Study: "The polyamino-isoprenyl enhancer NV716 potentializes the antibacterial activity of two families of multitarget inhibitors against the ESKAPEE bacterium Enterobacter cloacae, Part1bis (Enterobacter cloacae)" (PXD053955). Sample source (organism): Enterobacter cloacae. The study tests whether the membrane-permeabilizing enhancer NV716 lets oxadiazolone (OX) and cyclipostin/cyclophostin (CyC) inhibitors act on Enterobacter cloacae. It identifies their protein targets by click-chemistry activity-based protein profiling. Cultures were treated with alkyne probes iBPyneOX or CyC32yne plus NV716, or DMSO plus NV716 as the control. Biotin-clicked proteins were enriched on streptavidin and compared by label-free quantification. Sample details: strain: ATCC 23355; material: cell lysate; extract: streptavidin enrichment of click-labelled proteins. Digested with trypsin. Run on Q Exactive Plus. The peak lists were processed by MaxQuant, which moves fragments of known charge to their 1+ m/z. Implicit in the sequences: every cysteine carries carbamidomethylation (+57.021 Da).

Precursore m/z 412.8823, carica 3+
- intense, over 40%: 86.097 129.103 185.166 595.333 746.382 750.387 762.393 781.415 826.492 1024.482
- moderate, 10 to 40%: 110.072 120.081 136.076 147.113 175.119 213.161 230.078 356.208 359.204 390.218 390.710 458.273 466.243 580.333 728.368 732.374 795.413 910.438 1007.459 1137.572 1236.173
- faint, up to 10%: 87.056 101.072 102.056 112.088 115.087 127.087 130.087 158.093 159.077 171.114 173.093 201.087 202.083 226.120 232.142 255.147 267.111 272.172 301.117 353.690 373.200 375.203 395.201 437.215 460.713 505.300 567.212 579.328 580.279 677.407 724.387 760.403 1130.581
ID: VINDAEHVSPR - 99%
Monoisotopic mass: 1235.6258 Da
Explained intensity: 47%
Bonds covered: 9 of 10
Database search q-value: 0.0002
Measured neutral mass: 1235.625 Da
Residues whose order the peaks leave open: A5-E6
Interpreted peaks:
86.097  L/I immonium
87.056  N immonium
102.056  E immonium
110.072  H immonium
112.088  R-NH3 immonium
158.093  y1-NH3
173.093  int. AE-CO
175.119  y1
185.166  a2
201.087  int. AE
202.083  int. ND-CO
213.161  b2
230.078  int. ND
255.147  y2-NH3
267.111  int. EH
272.172  y2
301.117  int. NDA
353.690  y6-H2O++
359.204  y3
437.215  int. AEHV
458.273  y4
595.333  y5
795.413  y7
910.438  y8
1007.459  y9-NH3
1024.482  y9
1137.572  y10